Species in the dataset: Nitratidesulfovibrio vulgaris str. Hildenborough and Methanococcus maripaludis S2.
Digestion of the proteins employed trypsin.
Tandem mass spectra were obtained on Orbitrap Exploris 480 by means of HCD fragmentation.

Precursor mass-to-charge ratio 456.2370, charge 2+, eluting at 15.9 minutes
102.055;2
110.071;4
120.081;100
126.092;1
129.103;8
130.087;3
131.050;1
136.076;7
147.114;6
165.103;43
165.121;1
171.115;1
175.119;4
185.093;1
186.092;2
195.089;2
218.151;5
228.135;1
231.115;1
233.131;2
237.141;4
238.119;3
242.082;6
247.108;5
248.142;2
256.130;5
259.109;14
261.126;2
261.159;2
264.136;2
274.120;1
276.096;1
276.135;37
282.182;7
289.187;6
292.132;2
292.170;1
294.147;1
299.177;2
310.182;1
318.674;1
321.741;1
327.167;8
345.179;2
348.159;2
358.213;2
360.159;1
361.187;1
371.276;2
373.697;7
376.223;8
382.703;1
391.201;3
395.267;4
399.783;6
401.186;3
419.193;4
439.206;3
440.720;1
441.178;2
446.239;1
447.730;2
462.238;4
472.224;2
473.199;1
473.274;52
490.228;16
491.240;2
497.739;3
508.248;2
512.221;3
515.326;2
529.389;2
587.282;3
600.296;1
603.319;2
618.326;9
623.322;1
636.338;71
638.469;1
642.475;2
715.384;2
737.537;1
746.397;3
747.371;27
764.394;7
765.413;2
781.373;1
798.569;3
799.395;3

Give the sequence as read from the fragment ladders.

The 2+ precursor ion, m/z 456.2370, has neutral mass 910.459 Da.

Reading the y ions from the C-terminus, with water plus a proton (19.018) as the start:
y1 147.114: +128.096 = K
y2 218.151: +71.037 = A
y3 289.187: +71.036 = A
y4 376.223: +87.036 = S
y5 473.274: +97.051 = P
y6 636.338: +163.064 = Y
y7 764.394: +128.056 = Q
From the last y ion to the intact peptide (MH+): 147.07 = F

The matching sequence is FQYPSAAK, which has a calculated mass of 910.455 Da.

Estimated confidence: confident
Fragment annotation:
120.081	F immonium
129.103	y1-H2O
130.087	y1-NH3
136.076	Y immonium
147.114	y1
185.093	int PS
218.151	y2
228.135	y5-H2O²⁺
233.131	int YP-CO
237.141	y5²⁺
238.119	int PSA-H2O
248.142	a2
256.130	int PSA
259.109	b2-NH3
261.126	int YP
264.136	int QY-CO
276.135	b2
289.187	y3
292.132	int QY
318.674	y6²⁺
327.167	int PSAA
348.159	int YPS
358.213	y4-H2O
373.697	y7-H2O²⁺
376.223	y4
382.703	y7²⁺
419.193	int YPSA
473.274	y5
618.326	y6-H2O
636.338	y6
747.371	y7-NH3
764.394	y7